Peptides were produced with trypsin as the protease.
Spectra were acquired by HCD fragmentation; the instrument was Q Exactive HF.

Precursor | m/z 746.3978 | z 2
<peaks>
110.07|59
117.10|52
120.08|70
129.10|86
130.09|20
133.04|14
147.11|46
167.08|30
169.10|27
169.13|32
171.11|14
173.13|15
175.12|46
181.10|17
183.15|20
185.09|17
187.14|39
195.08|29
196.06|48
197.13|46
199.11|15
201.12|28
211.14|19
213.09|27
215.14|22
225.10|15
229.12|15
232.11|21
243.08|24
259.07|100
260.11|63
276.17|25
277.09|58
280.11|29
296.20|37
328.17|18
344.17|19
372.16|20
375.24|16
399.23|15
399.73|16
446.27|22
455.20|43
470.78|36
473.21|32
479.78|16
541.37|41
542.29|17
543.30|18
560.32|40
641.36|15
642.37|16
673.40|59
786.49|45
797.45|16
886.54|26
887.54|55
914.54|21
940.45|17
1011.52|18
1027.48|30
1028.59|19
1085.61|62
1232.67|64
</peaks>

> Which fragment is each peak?
| m/z | ion |
|---|---|
| 120.08 | immonium F |
| 133.04 | immonium C(cam) |
| 175.12 | y1 |
| 232.11 | a2 |
| 260.11 | b2 |
| 276.17 | y2 |
| 375.24 | y3 |
| 446.27 | y4 |
| 560.32 | y5 |
| 673.40 | y6 |
| 786.49 | y7 |
| 914.54 | y8 |
| 1028.59 | y9 |
| 1085.61 | y10 |
| 1232.67 | y11 |

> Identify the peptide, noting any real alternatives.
{"VC(cam)FGNQLLNAVTR": 0.99}

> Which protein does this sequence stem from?
Serine aminopeptidase S33 domain-containing protein (MGLL, A0ABI7WSU9), residues 273 to 285.

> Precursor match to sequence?
Theory gives m/z 746.3905; the error is then +9.8 ppm.

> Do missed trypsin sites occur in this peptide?
No site was missed.

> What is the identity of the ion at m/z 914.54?
m/z 914.54, ion y8, the last 8 residues (QLLNAVTR), charge 1+.